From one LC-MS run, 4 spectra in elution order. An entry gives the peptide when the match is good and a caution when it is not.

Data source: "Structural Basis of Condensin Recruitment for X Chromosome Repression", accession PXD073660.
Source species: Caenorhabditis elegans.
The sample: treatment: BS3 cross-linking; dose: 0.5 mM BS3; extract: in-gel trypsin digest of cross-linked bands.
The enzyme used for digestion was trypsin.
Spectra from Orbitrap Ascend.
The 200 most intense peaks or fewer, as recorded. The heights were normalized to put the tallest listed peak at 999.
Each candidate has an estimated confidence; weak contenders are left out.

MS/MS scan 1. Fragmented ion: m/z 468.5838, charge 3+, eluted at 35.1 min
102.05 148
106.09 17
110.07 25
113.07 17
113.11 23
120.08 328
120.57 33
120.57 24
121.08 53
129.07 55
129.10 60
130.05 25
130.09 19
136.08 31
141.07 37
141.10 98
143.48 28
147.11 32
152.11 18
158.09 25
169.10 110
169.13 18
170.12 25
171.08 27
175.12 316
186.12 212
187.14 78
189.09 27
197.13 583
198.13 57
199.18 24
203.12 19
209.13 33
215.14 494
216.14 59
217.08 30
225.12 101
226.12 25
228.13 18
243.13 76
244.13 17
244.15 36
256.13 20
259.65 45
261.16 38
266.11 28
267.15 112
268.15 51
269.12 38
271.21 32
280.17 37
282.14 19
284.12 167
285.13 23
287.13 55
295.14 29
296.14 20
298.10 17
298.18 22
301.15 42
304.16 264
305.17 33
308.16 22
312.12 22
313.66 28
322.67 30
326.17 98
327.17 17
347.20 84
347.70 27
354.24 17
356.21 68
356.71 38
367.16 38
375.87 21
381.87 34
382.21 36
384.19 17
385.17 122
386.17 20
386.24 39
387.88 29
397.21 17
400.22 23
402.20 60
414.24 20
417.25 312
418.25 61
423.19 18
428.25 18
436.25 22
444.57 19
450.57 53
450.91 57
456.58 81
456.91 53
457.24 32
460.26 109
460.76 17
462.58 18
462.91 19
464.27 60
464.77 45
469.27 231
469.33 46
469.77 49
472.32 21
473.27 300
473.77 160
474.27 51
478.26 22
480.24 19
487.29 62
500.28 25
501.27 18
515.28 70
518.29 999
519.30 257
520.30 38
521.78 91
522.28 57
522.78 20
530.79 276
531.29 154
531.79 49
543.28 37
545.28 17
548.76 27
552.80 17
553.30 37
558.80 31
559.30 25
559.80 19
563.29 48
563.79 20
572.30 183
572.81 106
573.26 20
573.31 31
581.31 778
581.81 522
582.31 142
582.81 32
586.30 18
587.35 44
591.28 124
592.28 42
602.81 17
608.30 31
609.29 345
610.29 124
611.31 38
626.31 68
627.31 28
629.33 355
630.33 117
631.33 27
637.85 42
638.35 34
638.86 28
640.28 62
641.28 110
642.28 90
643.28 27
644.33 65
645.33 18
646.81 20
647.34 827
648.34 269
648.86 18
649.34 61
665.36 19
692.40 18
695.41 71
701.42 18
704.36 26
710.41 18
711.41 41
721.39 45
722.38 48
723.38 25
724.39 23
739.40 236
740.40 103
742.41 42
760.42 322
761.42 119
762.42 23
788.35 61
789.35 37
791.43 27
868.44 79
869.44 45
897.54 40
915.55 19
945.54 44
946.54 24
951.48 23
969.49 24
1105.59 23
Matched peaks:
175.12  y1 +R
304.16  y2 +E
417.25  y3 +L
209.13  y3++
518.29  y4 +T
259.65  y4++
647.34  y5 +E
760.42  y6 +I
945.54  y7 +K(cam)
473.27  y7++
530.79  y8++ +D
581.31  y9++ +T
387.88  y9+++
637.85  y10++ +L
243.13  b2 +EL
644.33  b5 +TDK(cam)
322.67  b5++
158.09  y1-NH3
287.13  y2-NH3
400.22  y3-NH3
500.28  y4-H2O
501.27  y4-NH3
629.33  y5-H2O
742.41  y6-H2O
464.27  y7-H2O++
521.78  y8-H2O++
572.30  y9-H2O++
225.12  b2-H2O
326.17  b3-H2O
626.31  b5-H2O
313.66  b5-H2O++
739.40  b6-H2O
868.44  b7-H2O
969.49  b8-H2O
102.05  a1
215.14  a2
462.58  prec-H2O+++
189.09  int. TD-CO
217.08  int. TD
301.15  int. DK(cam)
384.19  int. TDK(cam)-H2O
402.20  int. TDK(cam)
414.24  int. DK(cam)I
428.25  int. K(cam)IE
515.28  int. LTDK(cam)
543.28  int. DK(cam)IE
216.14  a2 isotope
305.17  y2 isotope
327.17  b3-H2O isotope
418.25  y3 isotope
462.91  prec-H2O+++ isotope
464.77  y7-H2O++ isotope
473.77  y7++ isotope
474.27  y7++ 2nd isotope
519.30  y4 isotope
520.30  y4 2nd isotope
522.28  y8-H2O++ isotope
522.78  y8-H2O++ 2nd isotope
531.29  y8++ isotope
531.79  y8++ 2nd isotope
572.81  y9-H2O++ isotope
581.81  y9++ isotope
582.31  y9++ 2nd isotope
582.81  y9++ 3rd isotope
630.33  y5-H2O isotope
631.33  y5-H2O 2nd isotope
638.35  y10++ isotope
638.86  y10++ 2nd isotope
645.33  b5 isotope
648.34  y5 isotope
649.34  y5 2nd isotope
740.40  b6-H2O isotope
761.42  y6 isotope
762.42  y6 2nd isotope
869.44  b7-H2O isotope
946.54  y7 isotope
Candidates, best first: {"ELTDK(cam)IETLER": 0.90}
Backbone bonds with an ion: 10 of 10; Species: Caenorhabditis elegans

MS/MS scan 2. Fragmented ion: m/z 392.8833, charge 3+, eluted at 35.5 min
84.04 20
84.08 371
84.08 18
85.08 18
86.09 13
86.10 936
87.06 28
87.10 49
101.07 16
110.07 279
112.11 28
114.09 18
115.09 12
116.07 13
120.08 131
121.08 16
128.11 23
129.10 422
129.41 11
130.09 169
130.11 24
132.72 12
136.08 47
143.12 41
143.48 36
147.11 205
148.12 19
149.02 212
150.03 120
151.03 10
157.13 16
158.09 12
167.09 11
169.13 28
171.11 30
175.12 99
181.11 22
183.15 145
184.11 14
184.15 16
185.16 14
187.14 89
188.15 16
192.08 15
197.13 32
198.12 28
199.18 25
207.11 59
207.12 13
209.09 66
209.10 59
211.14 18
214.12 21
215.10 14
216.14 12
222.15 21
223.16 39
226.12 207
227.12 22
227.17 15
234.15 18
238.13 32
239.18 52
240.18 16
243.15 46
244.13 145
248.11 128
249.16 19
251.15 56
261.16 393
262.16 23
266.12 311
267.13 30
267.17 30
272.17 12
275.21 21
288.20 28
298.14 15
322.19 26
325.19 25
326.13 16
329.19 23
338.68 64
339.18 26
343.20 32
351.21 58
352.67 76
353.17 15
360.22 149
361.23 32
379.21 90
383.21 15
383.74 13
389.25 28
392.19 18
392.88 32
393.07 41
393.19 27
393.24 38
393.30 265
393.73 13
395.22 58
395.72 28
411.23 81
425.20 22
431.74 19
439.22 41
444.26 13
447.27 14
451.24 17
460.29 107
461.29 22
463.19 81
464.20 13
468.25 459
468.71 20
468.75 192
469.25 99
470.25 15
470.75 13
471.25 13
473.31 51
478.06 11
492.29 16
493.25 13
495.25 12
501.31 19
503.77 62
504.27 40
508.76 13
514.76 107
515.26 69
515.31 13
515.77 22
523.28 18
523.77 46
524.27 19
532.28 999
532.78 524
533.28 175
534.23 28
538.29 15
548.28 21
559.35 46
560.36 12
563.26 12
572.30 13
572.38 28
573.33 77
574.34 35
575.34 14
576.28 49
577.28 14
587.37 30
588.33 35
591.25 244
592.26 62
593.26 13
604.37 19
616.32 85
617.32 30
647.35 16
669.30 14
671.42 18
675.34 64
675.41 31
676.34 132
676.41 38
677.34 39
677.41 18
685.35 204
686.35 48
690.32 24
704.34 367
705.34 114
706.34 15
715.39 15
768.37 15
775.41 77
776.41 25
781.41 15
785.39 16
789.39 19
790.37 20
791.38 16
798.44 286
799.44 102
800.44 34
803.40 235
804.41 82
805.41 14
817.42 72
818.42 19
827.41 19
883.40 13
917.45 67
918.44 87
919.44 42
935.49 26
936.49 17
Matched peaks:
147.11  y1 +K
261.16  y2 +N
360.22  y3 +V
473.31  y4 +I
685.35  y6 +D(-h2o)D
798.44  y7 +I
468.25  y8++ +H
503.77  y9++ +A
532.28  y10++ +G
171.11  b2 +IG
379.21  b4 +AH
492.29  b5 +I
704.34  b7 +D(-h2o)D
352.67  b7++
817.42  b8 +I
129.10  y1-H2O
130.09  y1-NH3
243.15  y2-H2O
244.13  y2-NH3
343.20  y3-NH3
781.41  y7-NH3
495.25  y9-NH3++
523.28  y10-H2O++
143.12  a2
351.21  a4
676.34  a7
392.88  prec+++
181.11  int. AH-CO
209.10  int. AH
214.12  int. VN
223.16  int. HI-CO
251.15  int. HI
266.12  int. GAH
322.19  int. AHI
326.13  int. ID(-h2o)D
425.20  int. D(-h2o)DIV
439.22  int. ID(-h2o)DI
463.19  int. HID(-h2o)D
84.08  imm K-NH3
86.10  imm L/I
87.06  imm N
110.07  imm H
85.08  imm K-NH3 isotope
87.10  imm L/I isotope
130.11  y1-H2O isotope
148.12  y1 isotope
262.16  y2 isotope
267.13  int. GAH isotope
353.17  b7++ isotope
361.23  y3 isotope
464.20  int. HID(-h2o)D isotope
468.75  y8++ isotope
469.25  y8++ 2nd isotope
504.27  y9++ isotope
532.78  y10++ isotope
533.28  y10++ 2nd isotope
677.34  a7 isotope
686.35  y6 isotope
705.34  b7 isotope
706.34  b7 2nd isotope
799.44  y7 isotope
800.44  y7 2nd isotope
818.42  b8 isotope
Candidates, best first: {"IGAHID(-h2o)DIVNK": 0.75, "IGAHIDD(-h2o)IVNK": 0.15}
Same sequence; the site is what is uncertain.
Species: Caenorhabditis elegans

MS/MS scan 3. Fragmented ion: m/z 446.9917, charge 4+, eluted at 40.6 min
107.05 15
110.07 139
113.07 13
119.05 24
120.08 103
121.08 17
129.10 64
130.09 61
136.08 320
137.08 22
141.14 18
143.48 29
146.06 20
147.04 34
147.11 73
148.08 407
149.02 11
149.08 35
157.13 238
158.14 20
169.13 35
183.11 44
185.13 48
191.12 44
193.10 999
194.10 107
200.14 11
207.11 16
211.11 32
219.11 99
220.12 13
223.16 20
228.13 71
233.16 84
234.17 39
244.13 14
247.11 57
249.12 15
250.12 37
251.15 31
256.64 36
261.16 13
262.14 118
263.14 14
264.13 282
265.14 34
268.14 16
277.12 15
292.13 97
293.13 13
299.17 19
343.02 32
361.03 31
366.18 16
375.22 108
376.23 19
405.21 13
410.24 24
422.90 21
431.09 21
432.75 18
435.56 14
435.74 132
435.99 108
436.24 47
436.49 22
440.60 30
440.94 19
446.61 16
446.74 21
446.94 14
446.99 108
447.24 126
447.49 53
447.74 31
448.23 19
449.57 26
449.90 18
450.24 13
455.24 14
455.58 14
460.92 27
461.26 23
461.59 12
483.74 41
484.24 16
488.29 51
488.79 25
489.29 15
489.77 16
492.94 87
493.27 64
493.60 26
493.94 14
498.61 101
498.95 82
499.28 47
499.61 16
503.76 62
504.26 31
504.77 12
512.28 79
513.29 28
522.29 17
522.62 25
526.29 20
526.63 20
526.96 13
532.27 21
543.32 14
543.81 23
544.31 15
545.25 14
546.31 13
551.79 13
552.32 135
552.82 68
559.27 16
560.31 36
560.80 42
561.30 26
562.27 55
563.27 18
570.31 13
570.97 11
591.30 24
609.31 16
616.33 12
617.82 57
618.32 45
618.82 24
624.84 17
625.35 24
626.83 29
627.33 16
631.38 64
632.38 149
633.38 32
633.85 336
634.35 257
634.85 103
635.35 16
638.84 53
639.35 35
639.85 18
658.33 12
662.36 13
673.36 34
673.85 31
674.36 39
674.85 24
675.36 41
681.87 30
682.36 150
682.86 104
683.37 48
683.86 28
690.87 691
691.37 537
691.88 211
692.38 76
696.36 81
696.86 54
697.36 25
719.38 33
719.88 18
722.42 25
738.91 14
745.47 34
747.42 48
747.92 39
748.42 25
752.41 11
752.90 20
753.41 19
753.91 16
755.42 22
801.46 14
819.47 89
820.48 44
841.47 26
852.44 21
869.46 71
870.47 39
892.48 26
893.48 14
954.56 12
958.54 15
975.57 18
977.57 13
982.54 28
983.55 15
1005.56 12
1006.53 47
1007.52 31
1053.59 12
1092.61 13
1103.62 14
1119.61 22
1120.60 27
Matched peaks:
147.11  y1 +K
262.14  y2 +D
375.22  y3 +I
512.28  y4 +H
256.64  y4++
722.42  y6 +PL
819.47  y7 +P
410.24  y7++
975.57  y8 +R
488.29  y8++
1103.62  y9 +Q
552.32  y9++
633.85  y10++ +Y
422.90  y10+++
690.87  y11++ +N
460.92  y11+++
747.42  y12++ +L
498.61  y12+++
522.29  y13+++ +A
292.13  b2 +(cam)-YA
405.21  b3 +L
483.74  b7++
532.27  b8++ +P
129.10  y1-H2O
130.09  y1-NH3
244.13  y2-H2O
801.46  y7-H2O
958.54  y8-NH3
543.32  y9-H2O++
543.81  y9-NH3++
624.84  y10-H2O++
681.87  y11-H2O++
682.36  y11-NH3++
738.91  y12-NH3++
193.10  a1
264.13  a2
446.99  prec++++
157.13  int. AL-CO
185.13  int. AL
200.14  int. LN-CO
223.16  int. LH-CO
228.13  int. LN
251.15  int. LH
299.17  int. ALN
366.18  int. HID
448.23  int. YQR
562.27  int. NYQR
673.36  int. PPLHID
110.07  imm H
136.08  imm Y
137.08  imm Y isotope
158.14  int. AL-CO isotope
194.10  a1 isotope
263.14  y2 isotope
265.14  a2 isotope
293.13  b2 isotope
376.23  y3 isotope
447.24  prec++++ isotope
447.49  prec++++ 2nd isotope
447.74  prec++++ 3rd isotope
484.24  b7++ isotope
488.79  y8++ isotope
498.95  y12+++ isotope
499.28  y12+++ 2nd isotope
499.61  y12+++ 3rd isotope
513.29  y4 isotope
522.62  y13+++ isotope
552.82  y9++ isotope
563.27  int. NYQR isotope
625.35  y10-H2O++ isotope
634.35  y10++ isotope
634.85  y10++ 2nd isotope
635.35  y10++ 3rd isotope
682.86  y11-NH3++ isotope
683.37  y11-NH3++ 2nd isotope
683.86  y11-NH3++ 3rd isotope
691.37  y11++ isotope
691.88  y11++ 2nd isotope
692.38  y11++ 3rd isotope
747.92  y12++ isotope
748.42  y12++ 2nd isotope
820.48  y7 isotope
Candidates, best first: {"(cam)-YALNYQRPPLHIDK": 0.70, "something unlisted": 0.30}

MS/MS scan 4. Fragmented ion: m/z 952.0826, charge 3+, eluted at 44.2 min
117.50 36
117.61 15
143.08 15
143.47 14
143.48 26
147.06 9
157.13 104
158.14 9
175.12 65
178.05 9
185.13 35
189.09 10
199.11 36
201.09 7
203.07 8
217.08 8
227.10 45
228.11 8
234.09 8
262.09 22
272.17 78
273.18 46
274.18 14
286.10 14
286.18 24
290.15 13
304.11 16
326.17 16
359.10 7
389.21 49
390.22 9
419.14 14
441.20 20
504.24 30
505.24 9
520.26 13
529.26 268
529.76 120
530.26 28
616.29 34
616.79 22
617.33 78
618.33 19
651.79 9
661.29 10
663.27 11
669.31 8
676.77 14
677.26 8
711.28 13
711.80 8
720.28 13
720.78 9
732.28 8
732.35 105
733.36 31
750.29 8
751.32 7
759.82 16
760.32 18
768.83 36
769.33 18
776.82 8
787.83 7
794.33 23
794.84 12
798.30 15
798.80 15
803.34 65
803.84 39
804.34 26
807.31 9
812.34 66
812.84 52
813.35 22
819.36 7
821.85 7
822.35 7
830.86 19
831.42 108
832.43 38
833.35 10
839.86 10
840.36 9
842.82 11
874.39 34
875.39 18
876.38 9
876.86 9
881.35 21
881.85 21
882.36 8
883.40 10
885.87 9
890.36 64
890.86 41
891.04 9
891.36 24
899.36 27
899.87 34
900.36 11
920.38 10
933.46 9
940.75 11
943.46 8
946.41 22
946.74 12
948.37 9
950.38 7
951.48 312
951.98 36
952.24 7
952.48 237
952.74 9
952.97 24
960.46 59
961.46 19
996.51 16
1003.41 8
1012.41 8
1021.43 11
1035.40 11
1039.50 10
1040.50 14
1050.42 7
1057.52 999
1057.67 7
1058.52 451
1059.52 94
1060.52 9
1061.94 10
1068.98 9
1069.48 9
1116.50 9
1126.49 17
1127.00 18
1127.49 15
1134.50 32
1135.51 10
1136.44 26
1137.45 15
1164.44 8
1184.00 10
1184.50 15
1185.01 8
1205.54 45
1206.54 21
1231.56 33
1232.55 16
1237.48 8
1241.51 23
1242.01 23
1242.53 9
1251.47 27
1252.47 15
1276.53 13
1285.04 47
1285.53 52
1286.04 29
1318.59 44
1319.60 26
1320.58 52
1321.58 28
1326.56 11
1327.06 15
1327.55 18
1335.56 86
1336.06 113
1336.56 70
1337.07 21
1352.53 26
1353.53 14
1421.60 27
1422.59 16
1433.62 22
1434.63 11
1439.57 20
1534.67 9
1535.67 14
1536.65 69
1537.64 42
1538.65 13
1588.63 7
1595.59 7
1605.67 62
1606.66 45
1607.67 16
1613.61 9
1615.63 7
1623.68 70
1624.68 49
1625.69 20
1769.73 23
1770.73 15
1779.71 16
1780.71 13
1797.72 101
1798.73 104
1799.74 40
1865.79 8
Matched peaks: none
Candidates, best first: no peptide assigned